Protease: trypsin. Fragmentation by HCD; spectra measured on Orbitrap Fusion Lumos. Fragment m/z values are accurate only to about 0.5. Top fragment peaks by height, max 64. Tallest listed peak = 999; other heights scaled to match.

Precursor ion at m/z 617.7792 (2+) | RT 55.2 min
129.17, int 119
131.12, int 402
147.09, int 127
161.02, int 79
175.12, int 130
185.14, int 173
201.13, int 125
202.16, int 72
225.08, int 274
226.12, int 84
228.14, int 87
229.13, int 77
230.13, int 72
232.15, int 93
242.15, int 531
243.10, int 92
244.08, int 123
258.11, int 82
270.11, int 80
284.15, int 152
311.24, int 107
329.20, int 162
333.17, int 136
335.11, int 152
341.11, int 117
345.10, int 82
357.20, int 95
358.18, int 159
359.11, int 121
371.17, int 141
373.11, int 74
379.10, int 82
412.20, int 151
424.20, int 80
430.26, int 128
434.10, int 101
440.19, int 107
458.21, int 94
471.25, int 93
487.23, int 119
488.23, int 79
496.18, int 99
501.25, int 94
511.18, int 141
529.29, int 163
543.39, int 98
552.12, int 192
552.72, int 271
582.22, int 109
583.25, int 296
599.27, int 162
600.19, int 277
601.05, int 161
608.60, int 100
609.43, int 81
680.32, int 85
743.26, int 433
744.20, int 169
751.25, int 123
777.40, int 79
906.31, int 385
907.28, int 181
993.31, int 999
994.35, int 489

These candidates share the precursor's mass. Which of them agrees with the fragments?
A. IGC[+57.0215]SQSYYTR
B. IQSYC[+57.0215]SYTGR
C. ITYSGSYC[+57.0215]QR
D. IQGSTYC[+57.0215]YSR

Candidate B: IQSYC[+57.0215]SYTGR.

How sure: 99%
Peaks accounted for:
ion	m/z
y1	175.12
y2	232.15
y3	333.17
y4	496.18
y5	583.25
y6	743.26
y7	906.31
y8	993.31
b2	242.15
b3	329.20
b2-17	225.08
precursor-18^2	608.60
y6 iso1	744.20
y7 iso1	907.28
y8 iso1	994.35